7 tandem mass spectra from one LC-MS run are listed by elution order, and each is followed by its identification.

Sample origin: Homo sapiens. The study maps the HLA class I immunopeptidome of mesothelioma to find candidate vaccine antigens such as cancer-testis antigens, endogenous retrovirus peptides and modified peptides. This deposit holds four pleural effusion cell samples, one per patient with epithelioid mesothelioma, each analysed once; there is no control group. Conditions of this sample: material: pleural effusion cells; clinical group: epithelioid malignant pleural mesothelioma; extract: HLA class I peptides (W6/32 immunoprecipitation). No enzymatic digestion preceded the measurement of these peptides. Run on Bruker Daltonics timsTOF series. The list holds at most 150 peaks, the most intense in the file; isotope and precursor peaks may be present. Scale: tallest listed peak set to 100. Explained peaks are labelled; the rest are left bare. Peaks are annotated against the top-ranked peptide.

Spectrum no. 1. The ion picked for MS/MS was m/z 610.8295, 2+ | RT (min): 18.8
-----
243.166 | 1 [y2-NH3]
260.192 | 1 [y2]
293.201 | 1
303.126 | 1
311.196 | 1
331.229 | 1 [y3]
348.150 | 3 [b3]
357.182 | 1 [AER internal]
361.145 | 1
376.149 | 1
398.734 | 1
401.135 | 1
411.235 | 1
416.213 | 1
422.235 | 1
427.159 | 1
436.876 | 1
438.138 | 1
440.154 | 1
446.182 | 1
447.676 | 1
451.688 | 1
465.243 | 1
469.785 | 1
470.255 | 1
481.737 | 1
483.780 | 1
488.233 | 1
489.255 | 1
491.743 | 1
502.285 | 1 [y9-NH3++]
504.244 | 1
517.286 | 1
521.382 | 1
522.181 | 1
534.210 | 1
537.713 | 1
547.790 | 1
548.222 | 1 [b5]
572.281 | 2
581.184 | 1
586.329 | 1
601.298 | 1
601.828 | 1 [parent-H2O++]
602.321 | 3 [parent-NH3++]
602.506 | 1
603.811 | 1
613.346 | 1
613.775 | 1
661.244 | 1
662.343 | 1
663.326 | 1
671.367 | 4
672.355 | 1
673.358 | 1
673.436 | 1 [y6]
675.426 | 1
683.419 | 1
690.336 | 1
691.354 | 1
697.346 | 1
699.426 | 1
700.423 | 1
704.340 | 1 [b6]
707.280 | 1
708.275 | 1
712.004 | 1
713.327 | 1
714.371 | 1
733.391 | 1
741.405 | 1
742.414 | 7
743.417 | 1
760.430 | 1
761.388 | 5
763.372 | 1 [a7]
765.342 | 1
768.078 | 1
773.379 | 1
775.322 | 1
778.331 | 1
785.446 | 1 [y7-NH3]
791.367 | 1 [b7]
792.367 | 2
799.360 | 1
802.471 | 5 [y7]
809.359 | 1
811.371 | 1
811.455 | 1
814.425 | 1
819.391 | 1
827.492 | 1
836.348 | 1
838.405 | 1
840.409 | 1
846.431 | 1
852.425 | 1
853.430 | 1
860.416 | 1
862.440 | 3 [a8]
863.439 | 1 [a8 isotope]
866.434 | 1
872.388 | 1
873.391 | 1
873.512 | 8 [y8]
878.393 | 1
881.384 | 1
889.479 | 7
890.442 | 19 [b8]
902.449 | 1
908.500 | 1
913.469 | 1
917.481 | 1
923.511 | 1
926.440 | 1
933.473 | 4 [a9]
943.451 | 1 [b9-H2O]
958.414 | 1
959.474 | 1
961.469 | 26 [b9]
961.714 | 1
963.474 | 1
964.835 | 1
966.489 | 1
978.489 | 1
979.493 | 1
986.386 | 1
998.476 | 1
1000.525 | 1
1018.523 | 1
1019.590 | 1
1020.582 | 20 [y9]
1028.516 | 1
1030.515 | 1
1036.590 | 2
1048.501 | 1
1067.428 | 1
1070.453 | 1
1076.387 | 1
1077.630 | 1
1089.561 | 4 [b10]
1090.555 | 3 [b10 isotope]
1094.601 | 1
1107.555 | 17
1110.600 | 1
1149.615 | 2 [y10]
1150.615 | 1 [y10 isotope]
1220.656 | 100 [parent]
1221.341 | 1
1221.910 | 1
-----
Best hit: AEFAERSVAKL
Match confidence: near certain
Molecular formula: C54H89N15O17; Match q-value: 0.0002; Order not shown by the fragments: none

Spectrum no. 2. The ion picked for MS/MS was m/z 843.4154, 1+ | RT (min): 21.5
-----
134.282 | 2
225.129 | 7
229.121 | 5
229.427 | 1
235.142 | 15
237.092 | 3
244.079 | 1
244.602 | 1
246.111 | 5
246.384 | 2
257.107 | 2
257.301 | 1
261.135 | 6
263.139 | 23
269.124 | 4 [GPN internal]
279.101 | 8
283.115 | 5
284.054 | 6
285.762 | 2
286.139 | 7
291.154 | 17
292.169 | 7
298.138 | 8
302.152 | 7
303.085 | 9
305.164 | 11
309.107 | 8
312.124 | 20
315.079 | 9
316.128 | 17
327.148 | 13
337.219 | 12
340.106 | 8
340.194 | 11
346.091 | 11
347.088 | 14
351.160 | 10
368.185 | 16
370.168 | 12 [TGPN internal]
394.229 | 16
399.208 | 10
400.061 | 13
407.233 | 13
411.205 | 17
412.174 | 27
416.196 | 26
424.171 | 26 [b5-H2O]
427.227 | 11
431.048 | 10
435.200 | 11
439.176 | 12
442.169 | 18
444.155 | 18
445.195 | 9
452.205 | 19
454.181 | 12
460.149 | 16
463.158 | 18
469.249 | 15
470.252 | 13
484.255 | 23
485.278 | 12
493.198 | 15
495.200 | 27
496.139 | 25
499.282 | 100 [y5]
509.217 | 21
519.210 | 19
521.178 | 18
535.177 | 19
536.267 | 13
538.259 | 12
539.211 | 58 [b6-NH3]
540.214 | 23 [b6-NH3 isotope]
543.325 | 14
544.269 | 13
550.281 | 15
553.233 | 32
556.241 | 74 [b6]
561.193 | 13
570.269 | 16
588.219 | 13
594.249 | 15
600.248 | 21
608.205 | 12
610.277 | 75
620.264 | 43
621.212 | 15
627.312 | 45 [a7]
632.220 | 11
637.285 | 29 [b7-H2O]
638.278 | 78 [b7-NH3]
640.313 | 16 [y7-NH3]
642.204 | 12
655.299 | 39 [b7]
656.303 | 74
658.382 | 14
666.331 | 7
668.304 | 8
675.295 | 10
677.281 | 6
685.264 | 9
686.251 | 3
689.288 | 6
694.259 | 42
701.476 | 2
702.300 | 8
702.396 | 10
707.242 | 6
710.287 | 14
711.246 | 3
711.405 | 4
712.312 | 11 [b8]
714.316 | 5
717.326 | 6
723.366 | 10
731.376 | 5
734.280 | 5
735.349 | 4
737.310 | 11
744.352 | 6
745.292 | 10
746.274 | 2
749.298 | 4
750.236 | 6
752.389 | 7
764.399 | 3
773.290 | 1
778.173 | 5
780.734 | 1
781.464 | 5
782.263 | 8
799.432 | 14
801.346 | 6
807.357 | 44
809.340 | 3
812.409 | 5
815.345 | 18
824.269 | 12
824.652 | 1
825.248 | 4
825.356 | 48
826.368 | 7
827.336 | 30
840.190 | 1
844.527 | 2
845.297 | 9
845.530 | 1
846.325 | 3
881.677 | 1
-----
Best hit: GETGPNVGL
Match confidence: very likely
Other candidates: QSEPNVAV (long shot)
More than one sequence is compatible with the scan.
Molecular formula: C35H58N10O14; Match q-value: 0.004; Organism: Homo sapiens; Order not shown by the fragments: G1-G4, P5-N6

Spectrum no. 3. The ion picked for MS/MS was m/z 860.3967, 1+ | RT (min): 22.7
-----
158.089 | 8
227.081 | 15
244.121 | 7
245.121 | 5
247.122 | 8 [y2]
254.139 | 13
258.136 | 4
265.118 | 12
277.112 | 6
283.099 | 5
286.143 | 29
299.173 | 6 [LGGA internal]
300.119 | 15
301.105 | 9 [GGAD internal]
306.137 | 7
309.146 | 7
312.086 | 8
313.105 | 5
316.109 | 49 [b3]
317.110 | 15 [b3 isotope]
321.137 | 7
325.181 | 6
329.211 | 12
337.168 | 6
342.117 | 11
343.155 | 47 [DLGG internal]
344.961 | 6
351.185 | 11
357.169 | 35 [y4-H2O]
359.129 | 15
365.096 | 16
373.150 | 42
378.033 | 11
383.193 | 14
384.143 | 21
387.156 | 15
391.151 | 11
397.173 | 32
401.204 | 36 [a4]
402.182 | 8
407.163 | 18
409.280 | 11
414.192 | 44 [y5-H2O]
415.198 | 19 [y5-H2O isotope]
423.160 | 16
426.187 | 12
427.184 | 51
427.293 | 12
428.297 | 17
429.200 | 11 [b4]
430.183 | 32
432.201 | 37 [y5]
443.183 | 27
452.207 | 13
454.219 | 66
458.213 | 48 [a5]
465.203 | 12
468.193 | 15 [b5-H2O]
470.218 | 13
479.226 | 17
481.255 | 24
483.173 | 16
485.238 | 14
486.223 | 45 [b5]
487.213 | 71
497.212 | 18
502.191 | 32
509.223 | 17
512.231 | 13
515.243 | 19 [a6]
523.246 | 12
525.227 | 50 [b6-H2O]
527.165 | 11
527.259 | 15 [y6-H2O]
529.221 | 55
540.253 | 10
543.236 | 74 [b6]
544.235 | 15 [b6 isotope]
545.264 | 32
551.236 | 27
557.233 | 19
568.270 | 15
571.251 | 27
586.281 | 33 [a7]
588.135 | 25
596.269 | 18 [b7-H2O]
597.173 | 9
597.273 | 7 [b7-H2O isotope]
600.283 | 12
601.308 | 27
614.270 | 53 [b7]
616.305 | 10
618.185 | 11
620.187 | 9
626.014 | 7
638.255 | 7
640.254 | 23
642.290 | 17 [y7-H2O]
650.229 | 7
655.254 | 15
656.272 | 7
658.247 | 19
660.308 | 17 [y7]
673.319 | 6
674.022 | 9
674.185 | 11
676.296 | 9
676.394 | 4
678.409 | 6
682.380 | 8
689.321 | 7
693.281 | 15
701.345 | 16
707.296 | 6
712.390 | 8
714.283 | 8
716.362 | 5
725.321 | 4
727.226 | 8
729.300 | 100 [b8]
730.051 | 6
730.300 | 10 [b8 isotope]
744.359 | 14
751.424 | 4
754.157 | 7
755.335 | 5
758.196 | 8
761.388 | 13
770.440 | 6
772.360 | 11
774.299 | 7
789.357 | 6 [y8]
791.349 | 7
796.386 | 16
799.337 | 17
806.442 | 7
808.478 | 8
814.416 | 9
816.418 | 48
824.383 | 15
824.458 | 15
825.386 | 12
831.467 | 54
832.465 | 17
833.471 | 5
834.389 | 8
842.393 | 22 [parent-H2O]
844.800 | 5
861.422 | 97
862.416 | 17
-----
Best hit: AEDLGGADL
Match confidence: near certain
Molecular formula: C35H57N9O16; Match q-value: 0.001; Organism: Homo sapiens; Order not shown by the fragments: none

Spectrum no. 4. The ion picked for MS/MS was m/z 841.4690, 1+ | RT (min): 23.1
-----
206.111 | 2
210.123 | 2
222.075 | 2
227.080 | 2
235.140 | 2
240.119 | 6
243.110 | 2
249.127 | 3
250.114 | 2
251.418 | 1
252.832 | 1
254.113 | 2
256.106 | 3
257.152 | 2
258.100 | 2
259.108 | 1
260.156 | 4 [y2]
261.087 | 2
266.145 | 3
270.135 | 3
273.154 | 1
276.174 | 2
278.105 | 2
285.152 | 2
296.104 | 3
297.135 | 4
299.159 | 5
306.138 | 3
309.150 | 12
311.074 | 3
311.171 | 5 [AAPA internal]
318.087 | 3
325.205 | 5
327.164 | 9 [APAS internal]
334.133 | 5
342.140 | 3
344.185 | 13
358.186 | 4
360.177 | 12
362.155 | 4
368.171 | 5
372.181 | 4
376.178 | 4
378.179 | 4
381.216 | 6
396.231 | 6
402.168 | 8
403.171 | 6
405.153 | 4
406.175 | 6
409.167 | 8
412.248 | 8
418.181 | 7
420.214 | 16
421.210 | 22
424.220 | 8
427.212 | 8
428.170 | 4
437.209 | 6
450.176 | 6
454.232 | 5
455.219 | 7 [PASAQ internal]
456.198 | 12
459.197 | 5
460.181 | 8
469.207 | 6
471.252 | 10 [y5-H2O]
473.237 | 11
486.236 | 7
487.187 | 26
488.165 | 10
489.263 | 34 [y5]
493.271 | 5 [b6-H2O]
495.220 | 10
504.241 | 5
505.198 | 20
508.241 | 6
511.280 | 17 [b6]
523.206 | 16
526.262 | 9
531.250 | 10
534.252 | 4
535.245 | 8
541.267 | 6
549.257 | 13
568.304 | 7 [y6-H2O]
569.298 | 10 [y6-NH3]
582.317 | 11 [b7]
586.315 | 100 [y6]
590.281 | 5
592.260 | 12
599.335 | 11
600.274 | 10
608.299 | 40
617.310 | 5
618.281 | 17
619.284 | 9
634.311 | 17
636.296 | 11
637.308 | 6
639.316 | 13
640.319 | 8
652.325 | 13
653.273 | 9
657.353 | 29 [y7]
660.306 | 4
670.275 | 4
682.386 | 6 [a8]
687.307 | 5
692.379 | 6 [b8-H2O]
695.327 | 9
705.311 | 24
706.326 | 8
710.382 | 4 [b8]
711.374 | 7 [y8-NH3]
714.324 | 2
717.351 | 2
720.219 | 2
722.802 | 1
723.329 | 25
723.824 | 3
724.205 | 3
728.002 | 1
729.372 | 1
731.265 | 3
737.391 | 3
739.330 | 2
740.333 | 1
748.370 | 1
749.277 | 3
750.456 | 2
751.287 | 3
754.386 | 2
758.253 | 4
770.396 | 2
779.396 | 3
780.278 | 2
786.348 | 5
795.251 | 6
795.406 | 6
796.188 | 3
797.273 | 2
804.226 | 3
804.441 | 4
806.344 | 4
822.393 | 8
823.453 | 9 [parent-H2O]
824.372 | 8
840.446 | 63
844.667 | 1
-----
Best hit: LAAPASAQL
Match confidence: very likely
Other candidates: AIAPNDKL (long shot)
More than one sequence is compatible with the scan.
Molecular formula: C37H64N10O12; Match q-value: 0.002; Organism: Homo sapiens; Order not shown by the fragments: L1-A2, A5-S6

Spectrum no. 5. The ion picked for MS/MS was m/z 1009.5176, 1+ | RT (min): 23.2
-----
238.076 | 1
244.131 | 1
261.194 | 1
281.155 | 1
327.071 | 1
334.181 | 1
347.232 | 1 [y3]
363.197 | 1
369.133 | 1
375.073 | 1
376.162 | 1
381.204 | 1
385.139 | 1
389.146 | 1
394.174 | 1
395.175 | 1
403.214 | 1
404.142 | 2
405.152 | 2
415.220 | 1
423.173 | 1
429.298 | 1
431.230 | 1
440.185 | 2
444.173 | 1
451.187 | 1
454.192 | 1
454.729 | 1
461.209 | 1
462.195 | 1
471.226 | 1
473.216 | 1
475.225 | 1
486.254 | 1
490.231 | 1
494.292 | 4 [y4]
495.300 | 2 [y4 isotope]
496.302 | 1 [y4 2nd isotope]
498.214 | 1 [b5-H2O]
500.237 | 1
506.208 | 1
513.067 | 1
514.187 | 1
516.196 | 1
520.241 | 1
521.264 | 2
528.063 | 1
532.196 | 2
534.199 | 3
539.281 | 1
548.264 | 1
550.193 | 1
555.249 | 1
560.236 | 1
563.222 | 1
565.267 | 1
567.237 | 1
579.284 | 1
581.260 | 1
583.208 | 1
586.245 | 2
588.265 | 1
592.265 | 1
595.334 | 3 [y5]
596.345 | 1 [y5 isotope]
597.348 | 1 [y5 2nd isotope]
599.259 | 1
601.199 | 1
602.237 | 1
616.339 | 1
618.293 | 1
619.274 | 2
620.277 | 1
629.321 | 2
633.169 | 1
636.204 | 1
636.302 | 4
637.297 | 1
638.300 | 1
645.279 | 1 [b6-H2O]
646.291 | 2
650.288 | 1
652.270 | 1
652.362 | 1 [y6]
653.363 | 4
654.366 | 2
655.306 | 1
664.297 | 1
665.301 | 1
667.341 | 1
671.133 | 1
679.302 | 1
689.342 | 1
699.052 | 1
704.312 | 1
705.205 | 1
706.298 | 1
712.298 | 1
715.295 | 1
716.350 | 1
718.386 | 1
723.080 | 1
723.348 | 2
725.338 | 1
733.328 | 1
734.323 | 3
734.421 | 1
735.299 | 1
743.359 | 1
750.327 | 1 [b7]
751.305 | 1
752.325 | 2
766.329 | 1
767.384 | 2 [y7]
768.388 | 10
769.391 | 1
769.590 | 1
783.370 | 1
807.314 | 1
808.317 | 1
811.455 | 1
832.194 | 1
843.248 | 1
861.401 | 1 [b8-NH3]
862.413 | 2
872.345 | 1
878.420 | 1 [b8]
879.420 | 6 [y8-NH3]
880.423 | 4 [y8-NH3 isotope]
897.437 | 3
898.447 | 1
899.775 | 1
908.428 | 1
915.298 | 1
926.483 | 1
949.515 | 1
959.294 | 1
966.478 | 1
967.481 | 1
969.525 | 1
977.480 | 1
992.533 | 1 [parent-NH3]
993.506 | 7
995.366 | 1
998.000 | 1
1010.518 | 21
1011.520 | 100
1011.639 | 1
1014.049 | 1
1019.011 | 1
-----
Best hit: IEDGTFSKL
Match confidence: very likely
Molecular formula: C45H72N10O16; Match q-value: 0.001; Organism: Homo sapiens; Order not shown by the fragments: I1-E2

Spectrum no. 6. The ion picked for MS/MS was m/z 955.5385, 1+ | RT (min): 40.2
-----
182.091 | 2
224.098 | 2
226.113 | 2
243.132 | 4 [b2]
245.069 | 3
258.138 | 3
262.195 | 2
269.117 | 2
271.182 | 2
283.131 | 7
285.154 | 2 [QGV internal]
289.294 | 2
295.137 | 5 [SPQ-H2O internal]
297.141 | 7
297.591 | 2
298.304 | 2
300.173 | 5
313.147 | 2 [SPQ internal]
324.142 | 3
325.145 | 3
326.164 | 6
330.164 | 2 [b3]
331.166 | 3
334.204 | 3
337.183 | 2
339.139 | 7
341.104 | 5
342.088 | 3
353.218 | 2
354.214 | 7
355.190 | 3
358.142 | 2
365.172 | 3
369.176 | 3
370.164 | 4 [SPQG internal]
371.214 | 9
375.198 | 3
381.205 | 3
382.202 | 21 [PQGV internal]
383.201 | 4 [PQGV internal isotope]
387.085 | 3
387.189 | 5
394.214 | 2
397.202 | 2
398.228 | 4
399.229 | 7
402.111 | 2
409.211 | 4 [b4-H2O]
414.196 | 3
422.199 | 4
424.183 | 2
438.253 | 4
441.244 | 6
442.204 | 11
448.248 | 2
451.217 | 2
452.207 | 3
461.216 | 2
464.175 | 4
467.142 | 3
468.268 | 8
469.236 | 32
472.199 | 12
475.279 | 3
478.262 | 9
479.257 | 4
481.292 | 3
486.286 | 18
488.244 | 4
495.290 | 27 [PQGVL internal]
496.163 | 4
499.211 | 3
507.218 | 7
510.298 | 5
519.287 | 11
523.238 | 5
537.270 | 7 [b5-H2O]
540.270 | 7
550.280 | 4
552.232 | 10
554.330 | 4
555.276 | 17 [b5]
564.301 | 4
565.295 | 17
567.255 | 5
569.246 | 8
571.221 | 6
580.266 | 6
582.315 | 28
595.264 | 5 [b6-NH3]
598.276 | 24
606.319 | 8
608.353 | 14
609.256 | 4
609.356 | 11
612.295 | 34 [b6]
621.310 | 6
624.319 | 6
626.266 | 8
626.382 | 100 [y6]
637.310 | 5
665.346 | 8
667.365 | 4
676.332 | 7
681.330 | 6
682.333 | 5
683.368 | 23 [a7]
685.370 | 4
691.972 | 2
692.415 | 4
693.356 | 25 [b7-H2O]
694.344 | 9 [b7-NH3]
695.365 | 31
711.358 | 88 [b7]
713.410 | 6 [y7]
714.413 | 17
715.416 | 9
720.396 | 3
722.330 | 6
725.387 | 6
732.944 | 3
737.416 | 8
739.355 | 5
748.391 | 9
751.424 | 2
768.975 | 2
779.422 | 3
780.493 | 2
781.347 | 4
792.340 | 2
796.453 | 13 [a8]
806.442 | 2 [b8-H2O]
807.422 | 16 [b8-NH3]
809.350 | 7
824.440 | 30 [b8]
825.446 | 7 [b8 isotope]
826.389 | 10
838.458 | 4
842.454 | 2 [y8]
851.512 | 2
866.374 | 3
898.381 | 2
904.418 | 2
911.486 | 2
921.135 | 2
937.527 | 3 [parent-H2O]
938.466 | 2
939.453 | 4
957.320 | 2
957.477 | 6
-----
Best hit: LESPQGVLL
Match confidence: near certain
Molecular formula: C43H74N10O14; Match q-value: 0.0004; Organism: Homo sapiens; Order not shown by the fragments: P4-Q5

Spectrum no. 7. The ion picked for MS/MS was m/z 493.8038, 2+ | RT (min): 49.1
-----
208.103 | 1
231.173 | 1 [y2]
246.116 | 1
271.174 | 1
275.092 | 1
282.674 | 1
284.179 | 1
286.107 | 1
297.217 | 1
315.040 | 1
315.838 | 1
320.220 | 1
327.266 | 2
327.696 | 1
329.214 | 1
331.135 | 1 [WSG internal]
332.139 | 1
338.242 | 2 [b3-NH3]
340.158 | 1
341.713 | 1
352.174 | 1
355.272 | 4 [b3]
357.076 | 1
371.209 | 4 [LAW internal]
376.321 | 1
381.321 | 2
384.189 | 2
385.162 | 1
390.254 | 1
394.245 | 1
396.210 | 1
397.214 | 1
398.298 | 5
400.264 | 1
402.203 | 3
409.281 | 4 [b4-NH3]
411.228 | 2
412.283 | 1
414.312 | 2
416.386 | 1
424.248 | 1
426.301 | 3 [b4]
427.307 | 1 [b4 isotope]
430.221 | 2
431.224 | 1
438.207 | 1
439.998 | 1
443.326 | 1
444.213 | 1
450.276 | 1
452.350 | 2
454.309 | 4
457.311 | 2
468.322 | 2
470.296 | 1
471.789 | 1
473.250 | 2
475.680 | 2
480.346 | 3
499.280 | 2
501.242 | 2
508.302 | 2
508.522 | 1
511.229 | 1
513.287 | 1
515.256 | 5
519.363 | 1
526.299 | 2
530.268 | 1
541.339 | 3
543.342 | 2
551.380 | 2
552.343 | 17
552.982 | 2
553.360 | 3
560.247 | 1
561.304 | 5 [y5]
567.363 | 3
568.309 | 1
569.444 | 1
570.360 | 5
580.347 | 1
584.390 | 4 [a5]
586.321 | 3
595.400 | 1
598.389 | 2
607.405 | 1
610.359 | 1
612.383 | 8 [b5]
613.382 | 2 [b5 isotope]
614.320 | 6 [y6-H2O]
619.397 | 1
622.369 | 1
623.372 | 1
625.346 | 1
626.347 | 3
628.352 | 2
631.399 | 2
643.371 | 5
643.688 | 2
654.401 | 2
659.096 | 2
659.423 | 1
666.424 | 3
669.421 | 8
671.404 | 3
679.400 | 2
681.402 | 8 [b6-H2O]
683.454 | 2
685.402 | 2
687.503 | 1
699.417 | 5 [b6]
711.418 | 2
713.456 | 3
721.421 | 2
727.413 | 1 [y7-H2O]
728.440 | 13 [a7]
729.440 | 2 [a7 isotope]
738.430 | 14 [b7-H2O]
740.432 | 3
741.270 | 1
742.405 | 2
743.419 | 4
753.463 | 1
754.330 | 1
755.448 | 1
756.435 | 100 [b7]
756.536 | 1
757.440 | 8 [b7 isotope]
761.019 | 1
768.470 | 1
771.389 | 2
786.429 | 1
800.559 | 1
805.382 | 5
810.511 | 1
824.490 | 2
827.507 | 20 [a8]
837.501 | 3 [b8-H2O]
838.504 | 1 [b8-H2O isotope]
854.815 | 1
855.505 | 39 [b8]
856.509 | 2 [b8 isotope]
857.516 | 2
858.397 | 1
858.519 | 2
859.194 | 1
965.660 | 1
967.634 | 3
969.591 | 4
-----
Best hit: KLLAWSGVL
Match confidence: near certain
Molecular formula: C48H79N11O11; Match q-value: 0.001; Order not shown by the fragments: K1-L3